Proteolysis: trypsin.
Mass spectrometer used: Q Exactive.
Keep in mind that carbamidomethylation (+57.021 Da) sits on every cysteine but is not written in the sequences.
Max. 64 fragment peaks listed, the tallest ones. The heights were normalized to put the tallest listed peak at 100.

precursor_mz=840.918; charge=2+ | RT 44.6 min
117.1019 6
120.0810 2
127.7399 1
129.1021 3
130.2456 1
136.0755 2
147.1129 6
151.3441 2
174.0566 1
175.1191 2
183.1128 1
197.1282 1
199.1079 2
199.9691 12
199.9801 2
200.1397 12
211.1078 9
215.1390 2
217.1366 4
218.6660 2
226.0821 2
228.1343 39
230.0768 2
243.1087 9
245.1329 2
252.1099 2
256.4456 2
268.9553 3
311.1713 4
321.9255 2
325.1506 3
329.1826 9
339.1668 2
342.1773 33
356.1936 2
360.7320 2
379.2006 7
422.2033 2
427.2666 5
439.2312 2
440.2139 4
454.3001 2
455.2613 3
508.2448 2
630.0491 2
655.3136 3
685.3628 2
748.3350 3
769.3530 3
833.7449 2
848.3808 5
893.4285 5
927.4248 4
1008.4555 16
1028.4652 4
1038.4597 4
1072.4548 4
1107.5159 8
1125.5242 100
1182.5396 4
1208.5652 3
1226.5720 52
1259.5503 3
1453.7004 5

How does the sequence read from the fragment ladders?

Precursor m/z = 840.918, charge = 2+, neutral mass = 1679.821 Da.

y series, C-terminal residue first, counted from water plus a proton (19.018):
y1 147.1129: +128.0951 = K
y3 379.2006: +232.0877 = a gap that fits M + T (order open)
y4 508.2448: +129.0442 = E
y5 655.3136: +147.0688 = F
y6 769.3530: +114.0394 = N
y8 927.4248: +158.0718 = a gap that fits A + S, or G + T (order open)
y9 1028.4652: +101.0404 = T
y10 1125.5242: +97.0590 = P
y11 1226.5720: +101.0478 = T
y13 1453.7004: +227.1284 = a gap that fits A + R, or L/I + N, or Q + V (order open)
Step from the last y ion to MH+: 227.13 = a gap that fits A + R, or L/I + N, or Q + V (order open)

Reading from the N-terminal end, the b series starts at a proton (1.007):
b2 228.1343: +227.1270 = a gap that fits A + R, or L/I + N, or Q + V (order open)
b3 342.1773: +114.0430 = N
b4 455.2613: +113.0840 = L/I

Together the steps give <227.1270>NLTPT<158.0718>NFE<232.0877>K, with each open stretch written as its mass. L is written for L/I.

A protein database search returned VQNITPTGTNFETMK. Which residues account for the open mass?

- VQ: calculated 227.127, observed 227.1270
- GT: calculated 158.069, observed 158.0718
- TM: calculated 232.088, observed 232.0877
Calculated mass 1679.819 Da; observed 1679.821 Da.

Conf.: near certain
Explained peaks: imm(F) 120.0810, y1-H2O+ 129.1021, y1+ 147.1129, internal IT-H2O 197.1282, internal TP 199.1079, a2+ 200.1397, b2-NH3+ 211.1078, internal IT 215.1390, b2+ 228.1343, internal QN 243.1087, internal NIT-H2O 311.1713, b3-NH3+ 325.1506, internal NIT 329.1826, b3+ 342.1773, internal QNI 356.1936, y3+ 379.2006, a4+ 427.2666, b4+ 455.2613, y4+ 508.2448, y5+ 655.3136, y6+ 769.3530, y8+ 927.4248, y9+ 1028.4652, y10-H2O+ 1107.5159, y10+ 1125.5242, y11-H2O+ 1208.5652, y11+ 1226.5720, y13+ 1453.7004